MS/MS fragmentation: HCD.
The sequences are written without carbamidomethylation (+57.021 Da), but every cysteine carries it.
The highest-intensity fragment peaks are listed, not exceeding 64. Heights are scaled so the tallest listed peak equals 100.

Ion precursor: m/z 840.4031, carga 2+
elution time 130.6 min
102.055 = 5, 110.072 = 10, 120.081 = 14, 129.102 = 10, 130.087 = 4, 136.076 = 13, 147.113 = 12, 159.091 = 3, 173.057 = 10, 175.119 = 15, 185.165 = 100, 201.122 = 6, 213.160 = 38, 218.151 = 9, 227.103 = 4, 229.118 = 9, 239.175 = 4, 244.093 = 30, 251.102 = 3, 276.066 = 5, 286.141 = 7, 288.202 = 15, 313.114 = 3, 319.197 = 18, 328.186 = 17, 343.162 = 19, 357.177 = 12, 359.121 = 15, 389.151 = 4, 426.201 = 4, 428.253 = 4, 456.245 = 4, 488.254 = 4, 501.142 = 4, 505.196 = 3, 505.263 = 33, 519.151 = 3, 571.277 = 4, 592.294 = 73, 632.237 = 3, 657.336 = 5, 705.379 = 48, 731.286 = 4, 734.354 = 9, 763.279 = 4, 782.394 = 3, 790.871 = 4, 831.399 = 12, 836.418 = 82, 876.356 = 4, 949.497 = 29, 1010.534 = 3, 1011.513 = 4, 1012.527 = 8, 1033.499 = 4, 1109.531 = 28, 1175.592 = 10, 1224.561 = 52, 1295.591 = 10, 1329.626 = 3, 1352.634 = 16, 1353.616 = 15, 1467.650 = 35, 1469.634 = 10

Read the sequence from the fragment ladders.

For the precursor at m/z 840.4031 in charge state 2+, the neutral mass is 1678.792 Da.

The y ions, taken from the C-terminus, build up from water plus a proton (19.018):
y1 147.113: +128.095 = K
y2 218.151: +71.038 = A
y3 319.197: +101.046 = T
y ion 505.263: +186.066 = maybe W, or A + D, or E + G; order not shown
y ion 592.294: +87.031 = S
y ion 705.379: +113.085 = L/I
y ion 836.418: +131.039 = M
y ion 949.497: +113.079 = L/I
y ion 1109.531: +160.034 = C(+57.02)
y ion 1224.561: +115.030 = D
y ion 1295.591: +71.030 = A
y ion 1467.650: +172.059 = maybe D + G; order not shown
Delta (MH+ - last y): 212.15 = maybe L/I + V; order not shown

b series from the N-terminal end, starting value H+ (1.007):
b2 213.160: +212.153 = maybe L/I + V; order not shown
b3 328.186: +115.026 = D
b ion 456.245: +128.059 = maybe Q, or A + G; order not shown
b ion 571.277: +115.032 = D

From b 328.186, y 1295.591 and the neutral mass: 57.03 = G

So far the sequence reads [212.153 Da]DGADCLMLS[186.066 Da]TAK, with masses in place of the unread parts. Each L may be isoleucine.

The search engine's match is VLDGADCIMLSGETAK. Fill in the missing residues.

VL weighs 212.152, for the gap of 212.153.
GE weighs 186.064, for the gap of 186.066.
The peptide's calculated mass is 1678.791 Da.

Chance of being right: 99%
Marked peaks:
102.055  immonium E
129.102  y_1-18
130.087  y_1-17
147.113  y_1
173.057  int(DG)
185.165  a_2
201.122  y_2-17
213.160  b_2
218.151  y_2
229.118  int(LD)
244.093  int(DGA)
276.066  int(DC)
286.141  int(LDG)
319.197  y_3
328.186  b_3
357.177  int(LDGA)
359.121  int(DGAD)
389.151  int(DCI)
428.253  a_5
456.245  b_5
505.263  y_5
571.277  b_6
592.294  y_6
705.379  y_7
790.871  y_15^2+
831.399  p-18^2+
836.418  y_8
949.497  y_9
1109.531  y_10
1224.561  y_11
1295.591  y_12
1352.634  y_13
1467.650  y_14